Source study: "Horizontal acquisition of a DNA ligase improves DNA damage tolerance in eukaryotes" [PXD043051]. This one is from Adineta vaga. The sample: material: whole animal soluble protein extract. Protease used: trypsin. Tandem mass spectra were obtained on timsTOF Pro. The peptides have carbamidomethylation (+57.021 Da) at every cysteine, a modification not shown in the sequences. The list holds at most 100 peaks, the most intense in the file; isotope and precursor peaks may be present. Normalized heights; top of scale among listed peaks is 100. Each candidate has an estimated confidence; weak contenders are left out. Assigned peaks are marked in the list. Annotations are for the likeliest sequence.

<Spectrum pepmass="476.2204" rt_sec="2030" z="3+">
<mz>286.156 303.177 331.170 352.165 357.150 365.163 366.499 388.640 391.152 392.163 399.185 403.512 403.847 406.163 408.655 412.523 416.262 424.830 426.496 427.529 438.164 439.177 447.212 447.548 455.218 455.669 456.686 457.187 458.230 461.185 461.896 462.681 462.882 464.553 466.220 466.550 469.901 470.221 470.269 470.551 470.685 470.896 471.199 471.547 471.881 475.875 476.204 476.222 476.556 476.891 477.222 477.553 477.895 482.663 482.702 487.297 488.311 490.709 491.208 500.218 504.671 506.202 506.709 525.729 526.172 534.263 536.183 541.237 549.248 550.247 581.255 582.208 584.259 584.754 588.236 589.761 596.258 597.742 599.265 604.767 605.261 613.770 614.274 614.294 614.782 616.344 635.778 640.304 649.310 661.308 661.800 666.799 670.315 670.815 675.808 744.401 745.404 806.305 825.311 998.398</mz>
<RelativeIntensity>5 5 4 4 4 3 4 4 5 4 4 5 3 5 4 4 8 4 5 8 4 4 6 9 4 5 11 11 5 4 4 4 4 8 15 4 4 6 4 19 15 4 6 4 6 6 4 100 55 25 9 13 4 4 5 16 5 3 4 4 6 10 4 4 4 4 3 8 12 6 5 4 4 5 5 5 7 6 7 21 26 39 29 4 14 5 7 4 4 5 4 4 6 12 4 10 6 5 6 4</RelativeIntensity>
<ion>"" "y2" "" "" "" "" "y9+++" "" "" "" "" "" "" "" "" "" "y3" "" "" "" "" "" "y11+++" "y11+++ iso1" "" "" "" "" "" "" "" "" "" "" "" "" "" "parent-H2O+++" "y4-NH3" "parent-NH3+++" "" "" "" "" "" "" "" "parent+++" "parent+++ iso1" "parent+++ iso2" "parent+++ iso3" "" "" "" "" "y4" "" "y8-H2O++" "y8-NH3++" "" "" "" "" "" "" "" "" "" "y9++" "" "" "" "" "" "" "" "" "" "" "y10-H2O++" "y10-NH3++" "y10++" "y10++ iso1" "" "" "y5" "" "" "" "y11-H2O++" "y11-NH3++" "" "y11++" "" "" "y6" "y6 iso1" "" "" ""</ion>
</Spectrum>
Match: SLEVSEQEAIQR and a calcium ion in place of two protons (+37.947 Da), position not fixed by the fragments (low, 45%); else SLEVSEQEALQR, carrying a calcium ion in place of two protons (+37.947 Da) at an undetermined site (low, 45%)
Measured neutral mass: 1425.639 Da